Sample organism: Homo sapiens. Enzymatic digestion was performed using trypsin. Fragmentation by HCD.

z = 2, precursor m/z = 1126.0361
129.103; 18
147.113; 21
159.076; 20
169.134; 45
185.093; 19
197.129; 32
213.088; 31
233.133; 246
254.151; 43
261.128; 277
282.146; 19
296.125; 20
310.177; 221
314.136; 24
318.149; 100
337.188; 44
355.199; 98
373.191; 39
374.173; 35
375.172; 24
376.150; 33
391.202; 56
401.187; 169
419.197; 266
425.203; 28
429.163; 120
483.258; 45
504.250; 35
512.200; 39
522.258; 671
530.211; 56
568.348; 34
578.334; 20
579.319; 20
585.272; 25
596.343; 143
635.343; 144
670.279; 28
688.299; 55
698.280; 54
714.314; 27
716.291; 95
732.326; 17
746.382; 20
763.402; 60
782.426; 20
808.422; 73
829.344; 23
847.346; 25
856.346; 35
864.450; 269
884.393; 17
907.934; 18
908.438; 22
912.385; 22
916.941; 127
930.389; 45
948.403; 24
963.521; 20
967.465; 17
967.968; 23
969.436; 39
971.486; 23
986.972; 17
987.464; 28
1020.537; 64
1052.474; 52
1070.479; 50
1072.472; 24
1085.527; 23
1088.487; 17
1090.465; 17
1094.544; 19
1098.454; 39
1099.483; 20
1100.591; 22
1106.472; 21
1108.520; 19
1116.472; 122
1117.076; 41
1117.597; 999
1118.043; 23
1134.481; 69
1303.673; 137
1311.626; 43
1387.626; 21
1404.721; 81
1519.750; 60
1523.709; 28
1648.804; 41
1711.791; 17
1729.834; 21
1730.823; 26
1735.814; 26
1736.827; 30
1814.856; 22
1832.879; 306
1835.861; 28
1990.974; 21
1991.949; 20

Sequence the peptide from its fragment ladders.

The precursor sits at m/z 1126.0361 with charge 2+, so the neutral mass is 2250.058 Da.

y ladder as read from the C-terminus, with water plus a proton (19.018) as the base:
y1 147.113: +128.095 = K
y2 310.177: +163.064 = Y
y3 425.203: +115.026 = D
y4 522.258: +97.055 = P
y5 635.343: +113.085 = L/I
y6 763.402: +128.059 = Q
y7 864.450: +101.048 = T
y8 963.521: +99.071 = V
y9 1020.537: +57.016 = G
y10 1117.597: +97.060 = P
y11 1303.673: +186.076 = W
y12 1404.721: +101.048 = T
y13 1519.750: +115.029 = D
y14 1648.804: +129.054 = E
y16 1832.879: +184.075 = a mass that would fit P + S
From the final y ion to the full peptide (MH+): 418.19 = unidentified residues

b-ion series, N-terminus onward, starting at 1.007 (a proton):
b2 261.128: +260.121 = a mass that would fit L/I + M(+15.99), or P + Y
b3 318.149: +57.021 = G
b4 419.197: +101.048 = T
b 732.326: +313.129 = unidentified residues
b 847.346: +115.020 = D
b 948.403: +101.057 = T
b 1134.481: +186.078 = W
b 1387.626: +253.145 = a mass that would fit P + R

Together the steps give <260.121>GT<184.075>EDTWPGVTQLPDYK, with each open stretch written as its mass. Each L may be isoleucine.

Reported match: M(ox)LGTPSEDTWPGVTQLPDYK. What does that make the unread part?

M(ox)L accounts for the 260.121 gap (calc. 260.119).
PS accounts for the 184.075 gap (calc. 184.085).
Calculated mass 2250.051 Da; observed 2250.058 Da.

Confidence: 99%
Ion assignments: {"y10": 1117.60, "y4": 522.26, "y16": 1832.88, "b2": 261.13, "y7": 864.45, "b4": 419.20, "a2": 233.13, "y2": 310.18, "b4-H2O": 401.19, "y5": 635.34, "PGVTQL internal": 596.34, "y11": 1303.67, "y16^2+": 916.94, "b10-H2O": 1116.47, "PSED internal": 429.16, "b3": 318.15, "b4-CH4SO": 355.20, "PSEDTW internal": 716.29, "y12": 1404.72, "b10": 1134.48, "y9": 1020.54, "y6": 763.40, "y13": 1519.75, "a4": 391.20, "PSEDT internal": 530.21, "b10-CH4SO": 1070.48, "b9-H2O": 930.39, "PGVTQ internal": 483.26, "b3-CH4SO": 254.15, "y14": 1648.80, "y4-H2O": 504.25, "PDY internal": 376.15, "b2-CH4SO": 197.13, "PD internal": 213.09, "y15 M+1": 1736.83, "y18-NH3^2+": 987.46, "y3": 425.20, "b7-H2O": 714.31, "y15": 1735.81, "b6-H2O": 585.27, "b8": 847.35, "b9": 948.40, "PSE internal": 314.14, "b8-H2O": 829.34, "y17^2+ M+1": 967.97, "y16-H2O^2+ M+1": 908.44, "y16-H2O": 1814.86, "y1": 147.11, "b13": 1387.63, "PSE-H2O internal": 296.13, "y8": 963.52, "GT internal": 159.08, "y6-NH3": 746.38, "PS internal": 185.09, "y1-H2O": 129.10, "y16-H2O^2+": 907.93, "y18-H2O^2+": 986.97, "y17^2+": 967.47, "b7": 732.33, "b16-H2O": 1711.79}